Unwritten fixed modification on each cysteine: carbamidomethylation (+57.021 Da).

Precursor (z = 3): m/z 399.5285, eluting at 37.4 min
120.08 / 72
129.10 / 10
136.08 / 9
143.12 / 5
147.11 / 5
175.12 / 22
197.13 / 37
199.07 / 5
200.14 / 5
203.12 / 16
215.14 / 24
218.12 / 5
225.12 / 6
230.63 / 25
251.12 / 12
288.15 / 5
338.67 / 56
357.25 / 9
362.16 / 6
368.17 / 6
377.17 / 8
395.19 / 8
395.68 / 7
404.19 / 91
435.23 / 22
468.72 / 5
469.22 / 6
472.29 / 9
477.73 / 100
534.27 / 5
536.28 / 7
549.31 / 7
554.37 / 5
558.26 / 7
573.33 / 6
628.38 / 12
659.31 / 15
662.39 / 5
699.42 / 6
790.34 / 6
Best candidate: ELFMTDRER - near certain, 99%
Chemical formula: C50H81N15O17S
Protein: Harmonin (USH1C, Q9Y6N9)
Neutral mass: 1195.564 Da
Stretches of unproven order: R7-E8
Fragment assignments: Imm-F (120.08); y_1+ (175.12); a_2+ (215.14); b_2-H2O+ (225.12); y_3++ (230.63); y_4++ (288.15); y_5++ (338.67); y_6-H2O++ (395.19); y_6++ (404.19); y_7-H2O++ (468.72); y_7-NH3++ (469.22); y_7++ (477.73); y_8++ (534.27); y_4-NH3+ (558.26); y_5-NH3+ (659.31)

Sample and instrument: Sample species: Homo sapiens. The peptides result from digestion with trypsin. For these spectra the fragmentation method was HCD.